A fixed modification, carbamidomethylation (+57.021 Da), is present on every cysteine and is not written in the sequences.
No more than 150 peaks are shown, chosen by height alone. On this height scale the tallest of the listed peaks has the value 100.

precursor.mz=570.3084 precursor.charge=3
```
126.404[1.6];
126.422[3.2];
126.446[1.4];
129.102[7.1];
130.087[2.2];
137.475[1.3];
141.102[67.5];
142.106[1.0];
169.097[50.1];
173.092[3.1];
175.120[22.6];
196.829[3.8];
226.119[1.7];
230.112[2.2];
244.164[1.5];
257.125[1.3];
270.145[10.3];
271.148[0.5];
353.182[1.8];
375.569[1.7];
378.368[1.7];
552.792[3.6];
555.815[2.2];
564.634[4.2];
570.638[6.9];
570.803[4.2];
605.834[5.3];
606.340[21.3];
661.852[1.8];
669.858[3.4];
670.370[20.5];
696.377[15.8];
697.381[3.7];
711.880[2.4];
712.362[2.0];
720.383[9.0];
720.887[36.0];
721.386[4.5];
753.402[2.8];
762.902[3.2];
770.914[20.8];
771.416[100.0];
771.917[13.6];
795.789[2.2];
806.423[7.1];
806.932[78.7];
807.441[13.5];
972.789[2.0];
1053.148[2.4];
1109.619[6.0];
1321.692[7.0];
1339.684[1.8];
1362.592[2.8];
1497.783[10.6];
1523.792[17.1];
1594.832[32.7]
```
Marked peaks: 175.120 [y1], 696.377 [y6], 1109.619 [y10], 605.834 [y11(2+)], 669.858 [y12(2+)], 720.383 [y13(2+)], 770.914 [y14(2+)], 806.423 [y15(2+)], 169.097 [b2], 270.145 [b3], 1321.692 [y12-NH3], 711.880 [y13-NH3(2+)], 1523.792 [y14-NH3], 1594.832 [y15-NH3], 353.182 [b4-H2O], 141.102 [a2], 564.634 [precursor-NH3(3+)], 173.092 [internal-AT], 230.112 [internal-TQ], 142.106 [a2 13C], 271.148 [b3 13C], 697.381 [y6 13C]
Candidate sequences:
#1 PATTQTSGLRPSTHVR - 99%
Elemental formula: C71H121N25O24; Precursor mass error: +1.0 ppm; Explained intensity: 45%; Bond coverage: 8 of 15; From protein: histidine kinase (SMACR_00616, A0A8S8ZHC5); Protein's organism: Sordaria macrospora; Neutral mass: 1707.903 Da; Order not fixed by the main ion series: S7-R10, P11-V15

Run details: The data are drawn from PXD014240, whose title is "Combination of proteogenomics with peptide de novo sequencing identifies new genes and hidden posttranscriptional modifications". The sample is from Sordaria macrospora. Protein cleavage by trypsin.